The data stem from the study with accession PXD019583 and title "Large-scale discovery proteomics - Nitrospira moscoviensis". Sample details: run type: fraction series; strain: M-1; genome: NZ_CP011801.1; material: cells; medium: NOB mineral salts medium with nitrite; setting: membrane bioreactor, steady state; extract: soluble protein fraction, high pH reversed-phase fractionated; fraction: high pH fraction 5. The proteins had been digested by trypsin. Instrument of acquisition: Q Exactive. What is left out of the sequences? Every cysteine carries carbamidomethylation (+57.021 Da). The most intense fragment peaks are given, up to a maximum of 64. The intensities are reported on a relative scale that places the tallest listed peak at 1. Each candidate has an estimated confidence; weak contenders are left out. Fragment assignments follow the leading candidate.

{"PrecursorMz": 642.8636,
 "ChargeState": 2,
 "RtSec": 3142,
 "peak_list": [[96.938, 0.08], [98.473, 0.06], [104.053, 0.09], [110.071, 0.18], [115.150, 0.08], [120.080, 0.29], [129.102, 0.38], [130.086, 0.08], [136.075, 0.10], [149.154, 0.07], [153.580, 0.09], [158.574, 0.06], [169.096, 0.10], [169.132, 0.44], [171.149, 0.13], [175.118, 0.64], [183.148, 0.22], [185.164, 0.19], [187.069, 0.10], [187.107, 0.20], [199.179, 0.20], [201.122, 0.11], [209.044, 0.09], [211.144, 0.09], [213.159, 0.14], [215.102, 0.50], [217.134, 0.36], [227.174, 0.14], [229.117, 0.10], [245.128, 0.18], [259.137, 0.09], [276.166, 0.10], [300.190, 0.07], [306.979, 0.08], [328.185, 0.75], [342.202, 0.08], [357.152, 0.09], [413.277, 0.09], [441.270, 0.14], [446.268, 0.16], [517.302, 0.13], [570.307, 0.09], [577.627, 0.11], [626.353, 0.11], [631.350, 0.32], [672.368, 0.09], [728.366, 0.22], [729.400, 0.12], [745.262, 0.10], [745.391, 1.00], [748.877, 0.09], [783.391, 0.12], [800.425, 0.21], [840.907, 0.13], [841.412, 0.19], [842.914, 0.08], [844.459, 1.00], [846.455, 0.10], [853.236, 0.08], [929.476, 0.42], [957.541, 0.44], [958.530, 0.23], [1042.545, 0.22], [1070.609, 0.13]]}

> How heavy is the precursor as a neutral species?
A neutral mass of 1283.713 Da follows from (m/z − 1.00728) × 2.

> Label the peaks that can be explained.
- y1+ +R, 175.118
- y2+ +T, 276.166
- y4+ +GI, 446.268
- y5+ +A, 517.302
- y6+ +N, 631.350
- y7+ +N, 745.391
- y8+ +V, 844.459
- y9+ +L, 957.541
- b2+ +VD, 215.102
- b3+ +I, 328.185
- b4+ +L, 441.270
- y2-NH3+, 259.137
- y7-NH3+, 728.366
- a2+, 187.107
- a3+, 300.190
- a4+, 413.277
- internal-LV-CO, 185.164
- internal-IL-CO, 199.179
- internal-DI-CO, 201.122
- internal-LV, 213.159
- internal-IL, 227.174
- internal-DI, 229.117
- internal-DIL, 342.202
- internal-NNAG, 357.152

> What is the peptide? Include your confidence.
VDILVNNAGITR
Match confidence: 99%